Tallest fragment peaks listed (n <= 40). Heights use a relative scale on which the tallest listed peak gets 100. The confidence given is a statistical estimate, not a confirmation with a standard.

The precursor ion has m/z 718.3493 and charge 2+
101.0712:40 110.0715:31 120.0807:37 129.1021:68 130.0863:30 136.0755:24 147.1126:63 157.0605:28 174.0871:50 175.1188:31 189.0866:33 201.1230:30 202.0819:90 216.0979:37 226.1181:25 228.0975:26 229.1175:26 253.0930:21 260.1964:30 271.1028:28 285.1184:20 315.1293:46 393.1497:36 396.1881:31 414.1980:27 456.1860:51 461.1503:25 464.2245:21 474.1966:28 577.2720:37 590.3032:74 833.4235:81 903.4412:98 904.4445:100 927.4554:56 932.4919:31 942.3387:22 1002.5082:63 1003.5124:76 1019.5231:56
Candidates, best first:
* NSSQSVSEDEILK 99%
Mods: none
Molecular formula: C58H98N16O26
Theoretical neutral mass: 1434.6838 Da
Mass error: +0.2 ppm
Intensity explained: 34%
Backbone bonds with an ion: 6 of 12
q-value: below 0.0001
Observed mass: 1434.684 Da
Explained peaks: 202.0819 = b2 | 833.4235 = y7 | 129.1021 = y1-H2O | 147.1126 = y1 | 1019.5231 = y9 | 174.0871 = a2 | 101.0712 = imm(Q) | 932.4919 = y8 | 130.0863 = y1-NH3 | 260.1964 = y2 | 271.1028 = b3-H2O | 461.1503 = internal-SEDE

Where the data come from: Organism(s): Drosophila melanogaster. The protease used was trypsin. Instrument: Q Exactive; fragmentation: HCD.